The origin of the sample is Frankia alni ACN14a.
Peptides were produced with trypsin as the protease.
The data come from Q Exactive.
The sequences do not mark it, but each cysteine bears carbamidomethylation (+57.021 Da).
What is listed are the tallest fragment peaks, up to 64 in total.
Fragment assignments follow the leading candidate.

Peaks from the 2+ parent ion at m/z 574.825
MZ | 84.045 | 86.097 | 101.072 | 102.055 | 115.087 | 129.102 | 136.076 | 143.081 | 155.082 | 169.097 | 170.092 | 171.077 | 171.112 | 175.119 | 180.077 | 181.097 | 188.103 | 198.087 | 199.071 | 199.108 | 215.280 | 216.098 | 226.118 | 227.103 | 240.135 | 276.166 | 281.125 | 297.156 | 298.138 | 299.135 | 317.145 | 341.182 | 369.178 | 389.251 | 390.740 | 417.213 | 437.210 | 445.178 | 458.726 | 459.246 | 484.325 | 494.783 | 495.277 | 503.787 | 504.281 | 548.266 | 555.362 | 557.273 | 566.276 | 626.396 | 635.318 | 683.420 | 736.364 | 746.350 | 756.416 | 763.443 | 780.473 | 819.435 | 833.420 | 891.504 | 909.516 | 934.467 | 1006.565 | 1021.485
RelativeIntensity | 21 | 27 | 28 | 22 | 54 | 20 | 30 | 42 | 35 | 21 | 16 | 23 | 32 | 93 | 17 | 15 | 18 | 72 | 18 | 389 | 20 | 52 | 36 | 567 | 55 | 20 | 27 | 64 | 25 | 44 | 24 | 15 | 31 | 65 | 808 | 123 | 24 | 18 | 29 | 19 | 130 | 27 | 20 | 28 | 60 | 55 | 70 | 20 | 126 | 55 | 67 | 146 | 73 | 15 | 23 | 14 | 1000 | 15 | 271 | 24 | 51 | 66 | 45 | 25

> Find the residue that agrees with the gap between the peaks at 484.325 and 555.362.
gap=71.037; residue=alanine (A); residue mass=71.037

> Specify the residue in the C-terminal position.
Arginine, i.e. R.

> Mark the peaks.
* 84.045 = imm(E-H2O)
* 86.097 = imm(L/I)
* 102.055 = imm(E)
* 115.087 = a2
* 143.081 = b2
* 155.082 = internal PG
* 169.097 = internal AP
* 175.119 = y1
* 199.108 = internal PE-CO
* 226.118 = internal PGA
* 227.103 = internal PE
* 240.135 = b3
* 297.156 = internal PGAA
* 298.138 = internal APE
* 341.182 = a4
* 369.178 = b4
* 390.740 = y8++
* 484.325 = y4
* 494.783 = y10-H2O++
* 495.277 = y10-NH3++
* 503.787 = y10++
* 555.362 = y5
* 626.396 = y6
* 683.420 = y7
* 763.443 = y8-NH3
* 780.473 = y8
* 891.504 = y9-H2O
* 909.516 = y9
* 1006.565 = y10

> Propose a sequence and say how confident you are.
AAPEPGAAPLVR - confident, 99%
Probable second peptide in the scan: QSTPTMDLTR [z=2] - b2 216.098, y2 276.166, b3 317.145, y3 389.251, y4 504.281, y5 635.318, y6 736.364, y7 833.420, y8 934.467